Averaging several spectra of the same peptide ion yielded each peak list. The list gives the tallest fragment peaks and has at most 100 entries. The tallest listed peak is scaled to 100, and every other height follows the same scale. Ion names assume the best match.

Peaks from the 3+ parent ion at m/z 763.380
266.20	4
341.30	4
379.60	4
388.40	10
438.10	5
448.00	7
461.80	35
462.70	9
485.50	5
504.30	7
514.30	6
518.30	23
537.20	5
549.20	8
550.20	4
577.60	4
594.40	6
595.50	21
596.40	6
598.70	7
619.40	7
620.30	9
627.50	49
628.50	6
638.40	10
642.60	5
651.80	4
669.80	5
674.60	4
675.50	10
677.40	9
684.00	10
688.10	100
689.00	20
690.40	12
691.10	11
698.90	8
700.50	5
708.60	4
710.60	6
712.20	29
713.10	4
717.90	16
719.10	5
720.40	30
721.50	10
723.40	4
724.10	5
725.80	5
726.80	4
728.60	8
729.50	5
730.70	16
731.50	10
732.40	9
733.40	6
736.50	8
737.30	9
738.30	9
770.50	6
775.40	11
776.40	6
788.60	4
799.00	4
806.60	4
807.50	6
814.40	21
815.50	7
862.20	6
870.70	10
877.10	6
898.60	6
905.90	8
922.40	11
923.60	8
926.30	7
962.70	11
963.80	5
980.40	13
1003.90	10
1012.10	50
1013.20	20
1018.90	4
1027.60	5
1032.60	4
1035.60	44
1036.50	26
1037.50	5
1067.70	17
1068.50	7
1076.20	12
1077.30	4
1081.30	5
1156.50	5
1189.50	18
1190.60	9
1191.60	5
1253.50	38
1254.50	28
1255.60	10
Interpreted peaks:
688.10	b12++
1012.10	y18++
627.50	y11++
1035.60	b9
1253.50	y11
461.80	b8++
1254.50	y11 M+1
1036.50	b9 M+1
518.30	b9++
814.40	y7
717.90	y19+++
1076.20	y19++
922.40	b8
691.10	b18+++
962.70	b17++
775.40	b7
684.00	y12++
870.70	b15++
388.40	b7++
638.40	b6
677.40	y6
620.30	b6-H2O
549.20	y5
905.90	b16++
923.60	b8 M+1
815.50	y7 M+1
776.40	b7 M+1
1156.50	y10
1027.60	y9
438.10	b4
537.20	b5
266.20	b2
806.60	b14++
Candidate sequences:
#1 HQGDVTHFLPENVHQALM[Oxidation]AK, 0.99
Molecular formula: C100H154N30O30S | Theoretical neutral mass: 2287.1168 Da | Bonds covered: 17 of 19 | Source protein: Phosphopantetheine adenylyltransferase (coaD, P0A6I6) | Order taken from the database: G3-D4, A19-K20

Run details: The sample was taken from Escherichia coli. Fragment ions were generated by CID. Fragment masses are of low resolution, good to about 0.5 m/z.